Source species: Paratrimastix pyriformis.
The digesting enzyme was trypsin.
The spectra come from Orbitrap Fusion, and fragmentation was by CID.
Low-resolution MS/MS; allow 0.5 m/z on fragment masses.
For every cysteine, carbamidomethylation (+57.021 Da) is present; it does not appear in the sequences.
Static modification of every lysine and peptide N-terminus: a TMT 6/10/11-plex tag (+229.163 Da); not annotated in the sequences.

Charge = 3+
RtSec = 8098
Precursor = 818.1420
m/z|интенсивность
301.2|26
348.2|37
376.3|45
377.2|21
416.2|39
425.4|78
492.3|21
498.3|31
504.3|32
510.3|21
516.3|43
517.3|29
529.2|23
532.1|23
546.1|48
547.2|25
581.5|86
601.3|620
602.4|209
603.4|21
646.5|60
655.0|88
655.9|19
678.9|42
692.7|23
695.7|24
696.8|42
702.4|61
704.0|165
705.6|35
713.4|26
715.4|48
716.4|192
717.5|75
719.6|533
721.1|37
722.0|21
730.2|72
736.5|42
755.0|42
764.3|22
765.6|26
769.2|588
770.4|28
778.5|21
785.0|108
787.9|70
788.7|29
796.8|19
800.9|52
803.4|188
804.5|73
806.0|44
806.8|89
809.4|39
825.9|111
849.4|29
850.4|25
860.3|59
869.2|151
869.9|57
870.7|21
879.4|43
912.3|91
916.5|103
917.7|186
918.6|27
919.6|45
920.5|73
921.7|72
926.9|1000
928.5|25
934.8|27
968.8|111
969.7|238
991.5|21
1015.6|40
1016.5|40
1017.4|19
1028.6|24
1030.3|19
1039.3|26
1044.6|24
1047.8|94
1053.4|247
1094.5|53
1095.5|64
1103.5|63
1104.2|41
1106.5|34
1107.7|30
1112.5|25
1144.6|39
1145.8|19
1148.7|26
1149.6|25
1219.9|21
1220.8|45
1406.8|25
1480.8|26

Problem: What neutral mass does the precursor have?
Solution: Neutral mass = 3 × (m/z − 1.00728) = 2451.404 Da.

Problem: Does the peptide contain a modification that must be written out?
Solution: Negative.

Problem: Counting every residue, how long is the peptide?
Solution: 16 residues in total.

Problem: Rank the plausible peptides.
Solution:
- FKDLGAAFEVLSDPQK (confidence 99%)

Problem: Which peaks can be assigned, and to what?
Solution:
- 376.3: y1
- 504.3: y2
- 601.3: y3
- 716.4: y4
- 803.4: y5
- 916.5: y6
- 1015.6: y7
- 849.4: b3
- 581.5: b7²⁺
- 655.0: b8²⁺
- 719.6: b9²⁺
- 769.2: b10²⁺
- 825.9: b11²⁺
- 869.2: b12²⁺
- 926.9: b13²⁺
- 917.7: b13-H2O²⁺
- 602.4: y3 isotope
- 804.5: y5 isotope